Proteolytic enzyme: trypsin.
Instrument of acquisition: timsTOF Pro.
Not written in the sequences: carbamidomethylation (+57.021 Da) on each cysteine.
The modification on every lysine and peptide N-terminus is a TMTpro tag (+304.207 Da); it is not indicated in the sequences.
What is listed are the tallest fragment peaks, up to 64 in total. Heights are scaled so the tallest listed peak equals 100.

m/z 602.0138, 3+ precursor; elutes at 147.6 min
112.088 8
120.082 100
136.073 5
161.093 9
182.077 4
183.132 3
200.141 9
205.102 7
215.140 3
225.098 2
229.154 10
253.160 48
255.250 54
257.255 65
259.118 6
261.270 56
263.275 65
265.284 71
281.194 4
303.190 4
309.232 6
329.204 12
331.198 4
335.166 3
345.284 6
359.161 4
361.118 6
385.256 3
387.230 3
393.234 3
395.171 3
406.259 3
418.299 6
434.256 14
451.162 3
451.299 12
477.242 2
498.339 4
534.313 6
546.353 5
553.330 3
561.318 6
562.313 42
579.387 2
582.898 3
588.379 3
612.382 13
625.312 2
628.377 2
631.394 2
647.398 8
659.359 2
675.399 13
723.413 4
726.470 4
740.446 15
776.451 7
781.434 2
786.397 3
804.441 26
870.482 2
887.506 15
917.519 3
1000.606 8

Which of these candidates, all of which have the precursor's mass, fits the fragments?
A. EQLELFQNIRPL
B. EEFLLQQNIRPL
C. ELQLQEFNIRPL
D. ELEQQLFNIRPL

Answer: A (EQLELFQNIRPL). How many b and y ions match? 11 for A, 6 for B, 6 for C and 7 for D.

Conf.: 0.99
Fragment matches: 112.088 is imm(R-NH3); 120.082 is imm(F); 229.154 is y2+; 385.256 is y3+; 406.259 is a1+; 434.256 is b1+; 498.339 is y4+; 534.313 is a2+; 562.313 is b2+; 612.382 is y5+; 647.398 is a3+; 675.399 is b3+; 723.413 is y6-NH3+; 740.446 is y6+; 776.451 is a4+; 804.441 is b4+; 870.482 is y7-NH3+; 887.506 is y7+; 917.519 is b5+